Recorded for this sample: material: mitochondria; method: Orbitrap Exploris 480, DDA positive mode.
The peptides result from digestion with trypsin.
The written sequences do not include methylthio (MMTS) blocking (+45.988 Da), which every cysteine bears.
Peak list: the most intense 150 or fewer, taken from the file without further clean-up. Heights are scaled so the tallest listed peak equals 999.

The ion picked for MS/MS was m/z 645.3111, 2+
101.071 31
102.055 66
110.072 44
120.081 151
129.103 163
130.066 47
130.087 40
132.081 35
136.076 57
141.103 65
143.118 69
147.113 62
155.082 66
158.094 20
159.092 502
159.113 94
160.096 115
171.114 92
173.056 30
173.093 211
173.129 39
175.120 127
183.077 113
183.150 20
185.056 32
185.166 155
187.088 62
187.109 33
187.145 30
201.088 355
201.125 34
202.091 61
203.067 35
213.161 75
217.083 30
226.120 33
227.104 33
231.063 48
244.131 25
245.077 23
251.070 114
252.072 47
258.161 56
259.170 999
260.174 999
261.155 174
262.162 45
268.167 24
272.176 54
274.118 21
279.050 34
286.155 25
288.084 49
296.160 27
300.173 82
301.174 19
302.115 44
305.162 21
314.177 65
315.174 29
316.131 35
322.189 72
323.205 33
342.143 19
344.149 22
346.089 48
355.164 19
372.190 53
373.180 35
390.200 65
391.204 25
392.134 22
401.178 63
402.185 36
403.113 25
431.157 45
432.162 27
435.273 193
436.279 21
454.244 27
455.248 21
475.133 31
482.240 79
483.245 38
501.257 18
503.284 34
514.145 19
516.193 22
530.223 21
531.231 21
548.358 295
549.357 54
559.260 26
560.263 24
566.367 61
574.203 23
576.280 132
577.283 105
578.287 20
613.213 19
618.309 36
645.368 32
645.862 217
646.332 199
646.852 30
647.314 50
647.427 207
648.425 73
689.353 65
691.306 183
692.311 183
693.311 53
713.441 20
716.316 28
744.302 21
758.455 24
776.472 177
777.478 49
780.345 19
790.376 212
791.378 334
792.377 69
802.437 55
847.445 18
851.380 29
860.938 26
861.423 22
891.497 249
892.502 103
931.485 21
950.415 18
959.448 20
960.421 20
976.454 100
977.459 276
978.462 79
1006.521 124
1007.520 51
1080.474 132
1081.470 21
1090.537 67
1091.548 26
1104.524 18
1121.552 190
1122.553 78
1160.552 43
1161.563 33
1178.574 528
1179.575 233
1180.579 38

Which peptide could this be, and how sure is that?
EALWVDWENK
Confidence: 99%

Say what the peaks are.
147.11 -> y1; 261.16 -> y2; 390.20 -> y3; 576.28 -> y4; 691.31 -> y5; 790.38 -> y6; 976.45 -> y7; 201.09 -> b2; 129.10 -> y1-H2O; 130.09 -> y1-NH3; 244.13 -> y2-NH3; 372.19 -> y3-H2O; 183.08 -> b2-H2O; 296.16 -> b3-H2O; 482.24 -> b4-H2O; 102.06 -> a1; 173.09 -> a2; 431.16 -> internal-DWE; 530.22 -> internal-VDWE; 159.09 -> imm. W; 160.10 -> imm. W iso1; 202.09 -> b2 iso1; 391.20 -> y3 iso1; 432.16 -> internal-DWE iso1; 483.25 -> b4-H2O iso1

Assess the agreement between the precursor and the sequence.
The mass error is -0.9 ppm, as the calculated m/z is 645.3117.

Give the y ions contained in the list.
y1, y2, y3, y4, y5, y6 and y7.

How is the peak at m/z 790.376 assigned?
The peak at m/z 790.376 comes from y6, that is, the last 6 residues (VDWENK), charge 1+.